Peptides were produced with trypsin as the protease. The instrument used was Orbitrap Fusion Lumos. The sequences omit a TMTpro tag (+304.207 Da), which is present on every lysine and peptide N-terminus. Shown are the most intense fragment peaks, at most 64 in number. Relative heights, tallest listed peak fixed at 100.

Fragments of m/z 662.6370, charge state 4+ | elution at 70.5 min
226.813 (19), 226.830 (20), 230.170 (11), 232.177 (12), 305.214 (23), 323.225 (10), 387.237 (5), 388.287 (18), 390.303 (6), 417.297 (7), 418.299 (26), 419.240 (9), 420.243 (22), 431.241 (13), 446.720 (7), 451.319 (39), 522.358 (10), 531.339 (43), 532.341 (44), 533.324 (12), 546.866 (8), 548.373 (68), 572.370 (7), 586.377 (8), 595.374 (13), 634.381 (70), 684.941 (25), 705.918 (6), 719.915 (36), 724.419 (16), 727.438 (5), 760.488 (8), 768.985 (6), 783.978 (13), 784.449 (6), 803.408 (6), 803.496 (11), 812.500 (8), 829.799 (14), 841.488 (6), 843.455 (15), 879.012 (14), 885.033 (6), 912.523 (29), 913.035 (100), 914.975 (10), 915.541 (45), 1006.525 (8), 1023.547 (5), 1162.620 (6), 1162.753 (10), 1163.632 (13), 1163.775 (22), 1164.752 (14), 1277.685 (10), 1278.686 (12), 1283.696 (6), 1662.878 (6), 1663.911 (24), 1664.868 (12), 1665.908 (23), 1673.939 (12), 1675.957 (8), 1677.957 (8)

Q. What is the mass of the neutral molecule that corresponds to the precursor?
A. 2646.519 Da [(m/z − 1.00728) × 4].

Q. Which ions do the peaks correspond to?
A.
451.319  y1 +K
595.374  y3 +GS
724.419  y4 +E
431.241  y5(2+) +H
418.299  b1 +L
546.866  b4(2+) +LKE
684.941  b6(2+) +YL
768.985  b8(2+) +PA
812.500  b9(2+) +S
843.455  y5-H2O
1006.525  y6-H2O
803.496  b9-H2O(2+)
885.033  b10-H2O(2+)
390.303  a1
305.214  tag ion

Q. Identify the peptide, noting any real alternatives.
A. LLKEYLPASYHEGSK (99%)